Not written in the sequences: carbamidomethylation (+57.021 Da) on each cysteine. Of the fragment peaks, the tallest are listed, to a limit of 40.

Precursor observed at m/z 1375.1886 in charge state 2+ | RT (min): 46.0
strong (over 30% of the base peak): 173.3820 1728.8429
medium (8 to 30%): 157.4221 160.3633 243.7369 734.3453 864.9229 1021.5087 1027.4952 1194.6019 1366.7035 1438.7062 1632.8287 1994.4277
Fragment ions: 1728.8429: y16; 1366.7035: precursor-NH3++; 864.9229: y16++; 1194.6019: y11
Ranked matches:
1. YAQLGLLFDPGHGWNYSVATDVLGR (0.60)
2. other (0.40)

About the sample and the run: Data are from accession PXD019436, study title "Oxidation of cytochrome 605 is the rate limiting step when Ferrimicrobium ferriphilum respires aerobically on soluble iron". The sample originates from Ferrimicrobium acidiphilum DSM 19497. Experimental condition: strain: DSM 19497; material: cells. Protein cleavage by trypsin. Measured on Orbitrap Fusion (HCD).